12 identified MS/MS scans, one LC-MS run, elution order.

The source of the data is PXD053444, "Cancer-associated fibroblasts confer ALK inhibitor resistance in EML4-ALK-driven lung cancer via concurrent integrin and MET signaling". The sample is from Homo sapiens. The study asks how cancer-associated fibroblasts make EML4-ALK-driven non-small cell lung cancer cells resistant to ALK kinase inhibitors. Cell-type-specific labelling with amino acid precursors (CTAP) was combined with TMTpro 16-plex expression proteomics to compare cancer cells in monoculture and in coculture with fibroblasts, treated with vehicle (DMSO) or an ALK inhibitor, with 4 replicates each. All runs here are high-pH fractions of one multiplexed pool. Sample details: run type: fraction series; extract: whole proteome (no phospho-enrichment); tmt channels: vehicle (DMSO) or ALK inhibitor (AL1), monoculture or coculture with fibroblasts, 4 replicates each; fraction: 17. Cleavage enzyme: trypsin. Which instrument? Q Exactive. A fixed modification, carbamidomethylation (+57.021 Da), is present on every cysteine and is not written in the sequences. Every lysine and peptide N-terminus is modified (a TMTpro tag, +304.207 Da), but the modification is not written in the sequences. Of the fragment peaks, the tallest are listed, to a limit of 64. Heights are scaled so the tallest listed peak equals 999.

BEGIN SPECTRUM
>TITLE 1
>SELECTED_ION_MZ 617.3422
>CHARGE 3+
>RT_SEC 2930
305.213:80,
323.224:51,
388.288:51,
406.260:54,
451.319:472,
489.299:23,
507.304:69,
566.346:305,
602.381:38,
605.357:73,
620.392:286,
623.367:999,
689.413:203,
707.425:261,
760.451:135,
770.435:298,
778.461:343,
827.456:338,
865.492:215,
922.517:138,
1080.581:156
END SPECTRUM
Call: TTLSASGTGFGDK
Reliability: firm
Could also be: -
Elemental formula: C68[13C]14H134N16[15N]4O27; Intensity explained: 98%; Organism: Homo sapiens
Annotation:
mz,ion
451.319,y1
566.346,y2
623.367,y3
770.435,y4
827.456,y5
406.260,b1
507.304,b2
620.392,b3
707.425,b4
778.461,b5
865.492,b6
922.517,b7
1080.581,b9
605.357,y3-H2O
489.299,b2-H2O
602.381,b3-H2O
689.413,b4-H2O
760.451,b5-H2O
305.213,tag ion

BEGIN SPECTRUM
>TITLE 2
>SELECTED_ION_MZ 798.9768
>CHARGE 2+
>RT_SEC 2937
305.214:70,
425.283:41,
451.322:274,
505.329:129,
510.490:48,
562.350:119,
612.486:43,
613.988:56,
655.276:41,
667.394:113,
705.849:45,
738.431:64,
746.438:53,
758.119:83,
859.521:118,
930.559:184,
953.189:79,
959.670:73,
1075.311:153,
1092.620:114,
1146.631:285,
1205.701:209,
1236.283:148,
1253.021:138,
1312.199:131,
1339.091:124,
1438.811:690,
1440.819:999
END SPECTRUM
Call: SLGPSLATDK
Reliability: firm
Could also be: -
Elemental formula: C58[13C]14H123N13[15N]4O22; Intensity explained: 37%; Organism: Homo sapiens
Annotation:
mz,ion
451.322,y1
667.394,y3
738.431,y4
1092.620,y8
1205.701,y9
505.329,b2
562.350,b3
746.438,b5
859.521,b6
930.559,b7
1146.631,b9
305.214,tag ion

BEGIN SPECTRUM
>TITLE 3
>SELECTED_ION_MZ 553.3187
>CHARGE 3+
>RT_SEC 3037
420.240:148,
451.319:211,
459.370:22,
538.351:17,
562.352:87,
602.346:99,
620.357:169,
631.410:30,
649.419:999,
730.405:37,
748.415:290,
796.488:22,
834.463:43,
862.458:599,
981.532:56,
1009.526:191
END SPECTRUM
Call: DLSQNFPTK
Reliability: firm
Could also be: -
Elemental formula: C62[13C]14H122N14[15N]4O22; Intensity explained: 96%; Organism: Homo sapiens
Annotation:
mz,ion
451.319,y1
649.419,y3
796.488,y4
420.240,b1
620.357,b3
748.415,b4
862.458,b5
1009.526,b6
631.410,y3-H2O
602.346,b3-H2O
730.405,b4-H2O
834.463,a5
981.532,a6

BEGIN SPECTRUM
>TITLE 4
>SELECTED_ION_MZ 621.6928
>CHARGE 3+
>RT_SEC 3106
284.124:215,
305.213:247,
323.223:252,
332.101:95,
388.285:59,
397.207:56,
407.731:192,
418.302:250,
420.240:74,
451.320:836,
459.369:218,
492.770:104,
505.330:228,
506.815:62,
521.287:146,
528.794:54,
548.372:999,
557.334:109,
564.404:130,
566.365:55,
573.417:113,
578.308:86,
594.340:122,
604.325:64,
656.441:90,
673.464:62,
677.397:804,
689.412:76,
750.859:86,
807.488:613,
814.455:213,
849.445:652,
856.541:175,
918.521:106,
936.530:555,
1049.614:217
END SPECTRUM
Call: IMQHLEGEGLK
Reliability: firm
Could also be: -
Elemental formula: C70[13C]14H141N17[15N]4O23S; Intensity explained: 50%; Organism: Homo sapiens
Annotation:
mz,ion
451.320,y1
564.404,y2
807.488,y5
936.530,y6
1049.614,y7
418.302,b1
677.397,b3
814.455,b4
407.731,b4++
528.794,b6++
918.521,y6-H2O
305.213,tag ion

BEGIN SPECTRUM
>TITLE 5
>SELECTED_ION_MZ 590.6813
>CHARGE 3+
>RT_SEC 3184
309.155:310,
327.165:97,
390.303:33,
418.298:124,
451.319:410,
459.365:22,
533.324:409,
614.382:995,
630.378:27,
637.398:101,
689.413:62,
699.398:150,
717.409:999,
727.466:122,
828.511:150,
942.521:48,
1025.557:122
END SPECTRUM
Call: LDPSPQTIYK
Reliability: firm
Could also be: -
Elemental formula: C69[13C]14H134N14[15N]4O23; Intensity explained: 97%; Organism: Homo sapiens
Annotation:
mz,ion
451.319,y1
614.382,y2
727.466,y3
828.511,y4
418.298,b1
533.324,b2
630.378,b3
717.409,b4
942.521,b6
699.398,b4-H2O
1025.557,b7-H2O
390.303,a1
689.413,a4
309.155,int PQT-H2O
327.165,int PQT

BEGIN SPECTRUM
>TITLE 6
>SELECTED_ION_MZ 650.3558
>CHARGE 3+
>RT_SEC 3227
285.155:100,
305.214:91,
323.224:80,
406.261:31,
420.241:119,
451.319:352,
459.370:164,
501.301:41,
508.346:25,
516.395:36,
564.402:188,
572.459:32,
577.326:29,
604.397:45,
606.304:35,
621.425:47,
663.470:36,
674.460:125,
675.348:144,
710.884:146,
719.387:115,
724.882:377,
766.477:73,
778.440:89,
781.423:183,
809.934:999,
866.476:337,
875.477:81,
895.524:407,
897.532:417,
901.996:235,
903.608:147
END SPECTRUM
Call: TGNAGSRLACGVIGIAQ
Reliability: firm
Could also be: -
Elemental formula: C75[13C]7H142N24[15N]2O26S; Intensity explained: 46%; Organism: Homo sapiens
Annotation:
mz,ion
501.301,y5
406.261,b1
577.326,b3
675.348,b11++
724.882,b12++
781.423,b13++
809.934,b14++
866.476,b15++
901.996,b16++
305.214,tag ion
Apparently also in the isolation window: DGEIVGLSGRVLK, 3+, precursor 651.07. Ions: y1 451.319, y2 564.402, b3 606.304, y3 663.470, b4 719.387, b6 875.477

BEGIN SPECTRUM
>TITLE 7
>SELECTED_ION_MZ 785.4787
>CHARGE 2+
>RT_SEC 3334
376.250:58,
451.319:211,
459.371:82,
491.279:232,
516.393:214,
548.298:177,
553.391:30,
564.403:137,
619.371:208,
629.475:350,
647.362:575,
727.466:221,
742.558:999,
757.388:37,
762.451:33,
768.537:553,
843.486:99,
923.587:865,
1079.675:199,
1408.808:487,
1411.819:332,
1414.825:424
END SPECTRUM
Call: ADGVPVYLK
Reliability: firm
Could also be: -
Elemental formula: C61[13C]14H122N12[15N]4O19; Intensity explained: 46%; Organism: Homo sapiens
Annotation:
mz,ion
451.319,y1
564.403,y2
727.466,y3
923.587,y5
1079.675,y7
376.250,b1
491.279,b2
548.298,b3
647.362,b4
843.486,b6
619.371,a4

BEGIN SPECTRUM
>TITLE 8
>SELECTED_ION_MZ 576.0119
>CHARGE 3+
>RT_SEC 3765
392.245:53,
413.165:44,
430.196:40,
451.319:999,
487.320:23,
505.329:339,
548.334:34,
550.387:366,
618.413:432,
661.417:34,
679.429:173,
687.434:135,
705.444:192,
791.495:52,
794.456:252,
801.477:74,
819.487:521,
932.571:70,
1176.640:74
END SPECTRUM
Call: SLLSNLDEVK
Reliability: firm
Could also be: -
Elemental formula: C64[13C]14H134N14[15N]4O24; Intensity explained: 97%; Organism: Homo sapiens
Annotation:
mz,ion
451.319,y1
550.387,y2
679.429,y3
794.456,y4
392.245,b1
505.329,b2
618.413,b3
705.444,b4
819.487,b5
932.571,b6
1176.640,b8
661.417,y3-H2O
487.320,b2-H2O
687.434,b4-H2O
801.477,b5-H2O
791.495,a5

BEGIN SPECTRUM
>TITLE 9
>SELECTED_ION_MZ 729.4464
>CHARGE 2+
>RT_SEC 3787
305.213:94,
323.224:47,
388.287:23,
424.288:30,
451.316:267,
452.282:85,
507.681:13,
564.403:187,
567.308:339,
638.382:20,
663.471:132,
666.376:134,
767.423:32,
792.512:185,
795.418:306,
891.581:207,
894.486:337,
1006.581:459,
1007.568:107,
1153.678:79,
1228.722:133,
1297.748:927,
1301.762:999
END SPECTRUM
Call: FDVEVLK
Reliability: firm
Could also be: -
Elemental formula: C56[13C]14H114N10[15N]4O18; Intensity explained: 48%; Organism: Homo sapiens
Annotation:
mz,ion
451.316,y1
564.403,y2
663.471,y3
792.512,y4
891.581,y5
452.282,b1
567.308,b2
666.376,b3
795.418,b4
894.486,b5
1007.568,b6
424.288,a1
638.382,a3
767.423,a4
305.213,tag ion

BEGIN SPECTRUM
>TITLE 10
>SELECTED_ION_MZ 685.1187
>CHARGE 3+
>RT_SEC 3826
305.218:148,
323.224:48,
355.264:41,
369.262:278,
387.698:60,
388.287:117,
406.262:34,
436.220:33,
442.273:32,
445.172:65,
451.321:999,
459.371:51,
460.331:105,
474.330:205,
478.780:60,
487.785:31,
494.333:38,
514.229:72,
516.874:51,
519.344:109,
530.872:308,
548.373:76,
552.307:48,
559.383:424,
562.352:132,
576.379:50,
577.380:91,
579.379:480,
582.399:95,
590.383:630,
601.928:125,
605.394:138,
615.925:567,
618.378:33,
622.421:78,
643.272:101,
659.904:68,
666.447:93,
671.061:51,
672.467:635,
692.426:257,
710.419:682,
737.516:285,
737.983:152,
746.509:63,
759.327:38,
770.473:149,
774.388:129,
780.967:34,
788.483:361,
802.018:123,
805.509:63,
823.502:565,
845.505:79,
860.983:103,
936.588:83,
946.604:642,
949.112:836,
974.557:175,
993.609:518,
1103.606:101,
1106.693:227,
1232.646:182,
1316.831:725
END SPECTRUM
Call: KPIIGILMQK
Reliability: firm
Could also be: -
Elemental formula: C77[13C]21H172N16[15N]6O21S; Intensity explained: 56%; Organism: Homo sapiens
Annotation:
mz,ion
451.321,y1
579.379,y2
710.419,y3
823.502,y4
936.588,y5
993.609,y6
1106.693,y7
1316.831,y9
737.516,b1
369.262,b1++
474.330,b3++
530.872,b4++
559.383,b5++
615.925,b6++
672.467,b7++
737.983,b8++
802.018,b9++
562.352,y2-NH3
494.333,int PIIGI

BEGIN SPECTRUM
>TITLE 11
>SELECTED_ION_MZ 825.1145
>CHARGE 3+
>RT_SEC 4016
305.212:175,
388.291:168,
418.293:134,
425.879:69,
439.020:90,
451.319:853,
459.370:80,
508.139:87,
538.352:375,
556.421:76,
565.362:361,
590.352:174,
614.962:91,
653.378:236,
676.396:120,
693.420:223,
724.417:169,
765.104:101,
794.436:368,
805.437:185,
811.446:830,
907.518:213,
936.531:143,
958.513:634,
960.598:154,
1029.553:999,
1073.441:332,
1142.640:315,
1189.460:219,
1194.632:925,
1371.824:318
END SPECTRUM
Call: IGDFGLATDHLAFSADSK
Reliability: firm
Could also be: -
Elemental formula: C99[13C]14H175N23[15N]4O34; Intensity explained: 69%; Organism: Homo sapiens
Annotation:
mz,ion
451.319,y1
538.352,y2
653.378,y3
724.417,y4
811.446,y5
958.513,y6
1029.553,y7
1142.640,y8
418.293,b1
590.352,b3
794.436,b5
907.518,b6
1194.632,b9
305.212,tag ion

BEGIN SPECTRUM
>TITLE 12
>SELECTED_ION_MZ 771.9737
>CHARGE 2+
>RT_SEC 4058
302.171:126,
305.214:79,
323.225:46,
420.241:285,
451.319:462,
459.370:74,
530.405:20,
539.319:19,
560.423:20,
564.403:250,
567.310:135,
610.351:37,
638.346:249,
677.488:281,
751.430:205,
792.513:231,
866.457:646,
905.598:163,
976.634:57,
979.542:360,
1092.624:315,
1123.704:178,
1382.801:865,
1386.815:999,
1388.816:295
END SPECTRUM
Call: DFAIDIIK
Reliability: firm
Could also be: -
Elemental formula: C60[13C]14H121N11[15N]4O19; Intensity explained: 62%; Organism: Homo sapiens
Annotation:
mz,ion
451.319,y1
564.403,y2
677.488,y3
792.513,y4
905.598,y5
976.634,y6
1123.704,y7
420.241,b1
567.310,b2
638.346,b3
751.430,b4
866.457,b5
979.542,b6
1092.624,b7
539.319,a2
610.351,a3
305.214,tag ion